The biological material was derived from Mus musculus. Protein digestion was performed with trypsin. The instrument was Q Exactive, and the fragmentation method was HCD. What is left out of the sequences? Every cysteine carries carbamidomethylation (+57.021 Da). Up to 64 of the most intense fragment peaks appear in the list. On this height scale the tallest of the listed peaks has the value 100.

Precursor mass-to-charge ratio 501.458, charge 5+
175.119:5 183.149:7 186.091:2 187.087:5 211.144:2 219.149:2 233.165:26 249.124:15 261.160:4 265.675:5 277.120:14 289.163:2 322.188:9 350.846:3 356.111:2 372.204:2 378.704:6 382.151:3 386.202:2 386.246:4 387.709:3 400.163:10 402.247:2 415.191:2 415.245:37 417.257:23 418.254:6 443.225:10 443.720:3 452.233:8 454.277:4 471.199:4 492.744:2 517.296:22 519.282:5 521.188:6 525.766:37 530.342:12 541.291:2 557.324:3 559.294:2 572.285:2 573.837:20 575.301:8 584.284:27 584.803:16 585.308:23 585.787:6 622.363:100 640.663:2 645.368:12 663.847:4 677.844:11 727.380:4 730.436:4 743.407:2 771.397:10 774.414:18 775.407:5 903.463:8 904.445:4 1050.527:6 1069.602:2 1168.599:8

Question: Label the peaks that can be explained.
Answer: 417.26 y4, 530.34 y5 +I, 265.68 y5^2+, 645.37 y6 +D, 774.41 y7 +E, 387.71 y7^2+, 903.46 y8 +E, 452.23 y8^2+, 1050.53 y9 +F, 525.77 y9^2+, 350.85 y9^3+, 575.30 y10^2+ +V, 640.66 y16^3+, 322.19 b3 +LAH, 584.28 b5 +FD, 519.28 b9^2+, 1168.60 b10 +M, 584.80 b10^2+, 677.84 b11^2+ +W, 727.38 b12^2+ +V, 378.70 y7-H2O^2+, 443.23 y8-H2O^2+, 443.72 y8-NH3^2+, 400.16 internal-HFD, 454.28 internal-PRVT, 471.20 internal-AHFD, 521.19 internal-FEED, 771.40 internal-PRVTMW

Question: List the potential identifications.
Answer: LAHFDPRVTMWVFEEDIGGRK
Probability: 99%

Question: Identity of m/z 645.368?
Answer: The peak at m/z 645.368 is assigned to y6, which represents the last 6 residues (DIGGRK), charge 1+.